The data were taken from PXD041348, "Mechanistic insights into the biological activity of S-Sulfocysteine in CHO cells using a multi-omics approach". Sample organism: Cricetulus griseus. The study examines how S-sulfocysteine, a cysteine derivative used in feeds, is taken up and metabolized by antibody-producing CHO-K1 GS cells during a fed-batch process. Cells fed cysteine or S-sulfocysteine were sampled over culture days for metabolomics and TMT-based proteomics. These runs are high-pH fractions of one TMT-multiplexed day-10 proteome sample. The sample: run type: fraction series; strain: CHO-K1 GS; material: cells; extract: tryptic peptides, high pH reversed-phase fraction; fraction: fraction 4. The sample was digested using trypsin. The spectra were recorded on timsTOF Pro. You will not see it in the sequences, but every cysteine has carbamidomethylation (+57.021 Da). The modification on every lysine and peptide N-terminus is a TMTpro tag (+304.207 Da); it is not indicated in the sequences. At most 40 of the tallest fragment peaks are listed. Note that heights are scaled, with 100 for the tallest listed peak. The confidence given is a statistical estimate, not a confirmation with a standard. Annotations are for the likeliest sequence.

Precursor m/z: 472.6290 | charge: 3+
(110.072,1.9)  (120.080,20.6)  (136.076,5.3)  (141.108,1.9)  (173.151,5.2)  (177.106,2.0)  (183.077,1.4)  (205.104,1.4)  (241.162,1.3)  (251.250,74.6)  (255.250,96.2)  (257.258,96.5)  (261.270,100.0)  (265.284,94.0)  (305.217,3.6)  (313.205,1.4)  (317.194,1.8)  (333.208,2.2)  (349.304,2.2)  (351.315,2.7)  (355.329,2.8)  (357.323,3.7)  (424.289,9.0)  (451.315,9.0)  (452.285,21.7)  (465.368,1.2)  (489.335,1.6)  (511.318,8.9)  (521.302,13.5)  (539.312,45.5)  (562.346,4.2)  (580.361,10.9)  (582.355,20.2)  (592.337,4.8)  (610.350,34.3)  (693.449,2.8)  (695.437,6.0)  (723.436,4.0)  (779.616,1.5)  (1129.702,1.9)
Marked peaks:
  451.315 y1
  580.361 y2
  693.449 y3
  452.285 b1
  539.312 b2
  610.350 b3
  723.436 b4
  562.346 y2-H2O
  521.302 b2-H2O
  592.337 b3-H2O
  424.289 a1
  511.318 a2
  582.355 a3
  695.437 a4
  120.080 F immonium
Match: FSALLEK
Posterior probability: 99%
Calculated monoisotopic mass: 1414.8681 Da
Precursor mass error: -2.1 ppm
Bonds covered: 6 of 6
Stretches of unproven order: none